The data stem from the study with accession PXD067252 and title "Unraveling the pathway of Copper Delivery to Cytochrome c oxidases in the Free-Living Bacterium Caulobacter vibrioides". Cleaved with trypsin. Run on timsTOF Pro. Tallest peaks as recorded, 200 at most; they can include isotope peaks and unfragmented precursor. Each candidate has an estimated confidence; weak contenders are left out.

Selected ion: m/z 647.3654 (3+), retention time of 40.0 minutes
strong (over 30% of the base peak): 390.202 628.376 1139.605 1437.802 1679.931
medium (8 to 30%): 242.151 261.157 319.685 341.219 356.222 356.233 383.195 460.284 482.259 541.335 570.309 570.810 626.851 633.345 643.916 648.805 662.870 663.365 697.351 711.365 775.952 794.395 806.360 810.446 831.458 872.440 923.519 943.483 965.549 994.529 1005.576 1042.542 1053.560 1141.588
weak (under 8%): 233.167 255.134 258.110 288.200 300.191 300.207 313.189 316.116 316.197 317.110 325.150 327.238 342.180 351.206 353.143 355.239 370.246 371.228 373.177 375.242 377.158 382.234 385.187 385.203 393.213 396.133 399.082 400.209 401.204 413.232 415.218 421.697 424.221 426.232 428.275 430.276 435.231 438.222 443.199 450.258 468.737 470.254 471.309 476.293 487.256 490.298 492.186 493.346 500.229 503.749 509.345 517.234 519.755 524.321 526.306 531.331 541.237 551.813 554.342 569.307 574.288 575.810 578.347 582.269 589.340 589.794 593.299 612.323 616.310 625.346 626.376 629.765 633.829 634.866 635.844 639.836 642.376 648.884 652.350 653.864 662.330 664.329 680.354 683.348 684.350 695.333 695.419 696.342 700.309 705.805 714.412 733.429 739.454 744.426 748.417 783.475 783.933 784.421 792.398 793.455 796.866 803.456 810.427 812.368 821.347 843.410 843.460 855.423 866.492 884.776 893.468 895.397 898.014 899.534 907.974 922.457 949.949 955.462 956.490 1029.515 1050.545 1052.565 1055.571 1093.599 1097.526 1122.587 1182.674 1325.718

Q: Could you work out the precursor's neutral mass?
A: With 1.00728 as the proton mass, (m/z − 1.00728) × 3 = 1939.074 Da.

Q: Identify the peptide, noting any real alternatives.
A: FLEILGKPVAEDPATAIR
Est. probability: 99%
Close rivals: nothing close

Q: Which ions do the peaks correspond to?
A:
| m/z | ion |
|---|---|
| 233.167 | a2 |
| 261.157 | b2 |
| 288.200 | y2 |
| 316.116 | internal AED |
| 390.202 | b3 |
| 460.284 | y4 |
| 490.298 | b9-H2O^2 |
| 526.306 | b10-NH3^2 |
| 531.331 | y5 |
| 570.309 | y11^2 |
| 625.346 | y12-H2O^2 |
| 628.376 | y6 |
| 653.864 | y13-H2O^2 |
| 662.870 | y13^2 |
| 775.952 | y15^2 |
| 783.475 | b7-H2O |
| 831.458 | y16-H2O^2 |
| 855.423 | y8-NH3 |
| 872.440 | y8 |
| 943.483 | y9 |
| 1042.542 | y10 |
| 1122.587 | y11-NH3 |
| 1139.605 | y11 |
| 1437.802 | y14 |
| 1679.931 | y16 |